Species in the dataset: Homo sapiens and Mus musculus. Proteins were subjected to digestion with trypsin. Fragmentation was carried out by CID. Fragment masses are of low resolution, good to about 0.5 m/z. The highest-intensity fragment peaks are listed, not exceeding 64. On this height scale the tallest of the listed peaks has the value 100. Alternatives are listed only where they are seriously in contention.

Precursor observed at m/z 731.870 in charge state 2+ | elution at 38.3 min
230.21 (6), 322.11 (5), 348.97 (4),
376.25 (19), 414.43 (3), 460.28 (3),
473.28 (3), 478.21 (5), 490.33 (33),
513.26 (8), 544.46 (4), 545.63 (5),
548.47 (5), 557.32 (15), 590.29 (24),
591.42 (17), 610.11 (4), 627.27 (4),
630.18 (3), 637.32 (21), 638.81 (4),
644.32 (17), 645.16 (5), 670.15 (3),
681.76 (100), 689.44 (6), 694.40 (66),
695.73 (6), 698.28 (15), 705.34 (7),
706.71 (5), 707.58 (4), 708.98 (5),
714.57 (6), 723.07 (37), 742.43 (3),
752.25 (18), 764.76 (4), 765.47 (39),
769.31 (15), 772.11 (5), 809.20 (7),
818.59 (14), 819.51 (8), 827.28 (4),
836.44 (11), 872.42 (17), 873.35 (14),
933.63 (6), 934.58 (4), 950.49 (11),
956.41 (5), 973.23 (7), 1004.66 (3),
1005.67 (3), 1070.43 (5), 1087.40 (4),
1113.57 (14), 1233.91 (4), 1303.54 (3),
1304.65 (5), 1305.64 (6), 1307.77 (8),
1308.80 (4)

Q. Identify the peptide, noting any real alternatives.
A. WYYNAAGFNK(+229.16)
Reliability: very high

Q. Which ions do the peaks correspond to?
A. 322.11 = a2, 376.25 = y1, 473.28 = y2-NH3, 490.33 = y2, 513.26 = b3, 557.32 = y8++, 627.27 = b4, 637.32 = y3, 638.81 = y9++, 694.40 = y4, 698.28 = b5, 723.07 = prec-H2O++, 752.25 = b6-NH3, 765.47 = y5, 769.31 = b6, 836.44 = y6, 950.49 = y7, 956.41 = b8-NH3, 1070.43 = b9-NH3, 1087.40 = b9, 1113.57 = y8